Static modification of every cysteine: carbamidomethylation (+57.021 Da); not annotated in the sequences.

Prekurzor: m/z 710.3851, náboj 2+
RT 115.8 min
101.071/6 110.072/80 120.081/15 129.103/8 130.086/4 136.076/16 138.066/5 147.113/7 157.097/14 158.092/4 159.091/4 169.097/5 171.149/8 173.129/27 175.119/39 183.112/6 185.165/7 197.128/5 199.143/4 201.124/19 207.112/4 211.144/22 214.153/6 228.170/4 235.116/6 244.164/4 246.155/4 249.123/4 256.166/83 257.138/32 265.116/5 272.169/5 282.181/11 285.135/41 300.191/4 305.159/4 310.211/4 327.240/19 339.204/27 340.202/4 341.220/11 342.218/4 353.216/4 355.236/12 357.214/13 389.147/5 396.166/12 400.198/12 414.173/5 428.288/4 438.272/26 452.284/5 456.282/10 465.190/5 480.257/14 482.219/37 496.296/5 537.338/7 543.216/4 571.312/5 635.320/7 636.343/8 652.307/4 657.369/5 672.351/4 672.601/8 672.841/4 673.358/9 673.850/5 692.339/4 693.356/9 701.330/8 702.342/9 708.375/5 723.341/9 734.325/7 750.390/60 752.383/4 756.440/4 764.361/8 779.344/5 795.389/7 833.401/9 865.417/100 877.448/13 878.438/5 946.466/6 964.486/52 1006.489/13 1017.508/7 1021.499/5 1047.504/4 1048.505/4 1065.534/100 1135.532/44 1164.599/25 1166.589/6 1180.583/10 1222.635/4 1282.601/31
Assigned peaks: 175.119: y1, 246.155: y2, 480.257: y4, 636.343: y6, 750.390: y8, 865.417: y9, 964.486: y10, 1065.534: y11, 1164.599: y12, 157.097: b2, 256.166: b3, 355.236: b4, 456.282: b5, 158.092: y1-NH3, 946.466: y10-H2O, 1048.505: y11-NH3, 438.272: b5-H2O, 537.338: b6-H2O, 129.103: a2, 228.170: a3, 327.240: a4, 428.288: a5, 171.149: VV-CO internal, 173.129: VT-CO internal, 183.112: VT-H2O internal, 199.143: VV internal, 201.124: VT internal, 282.181: VVT-H2O internal, 300.191: VVT internal, 357.214: GVVT internal, 120.081: imm F
Peptide call: VGVVTVDGGGVSFAR
P(correct): 99%
Close rivals: -
Modified residues: none; Error: +2.7 ppm; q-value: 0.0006; Order not shown by the fragments: V1-G2, G10-V11, S12-F13
Likely interfering peptide: HFEELETIMDR/2 at m/z 710.33, with 285.135: b2, 543.216: b4, 635.320: y5, 764.361: y6, 877.448: y7, 1006.489: y8, 1135.532: y9, 1282.601: y10

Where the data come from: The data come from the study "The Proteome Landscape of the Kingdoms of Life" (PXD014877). Experimental condition: organism: Gallus gallus; fraction: high-pH fraction 7. Peptides were generated by digestion with trypsin. Fragmentation by HCD; spectra measured on Q Exactive.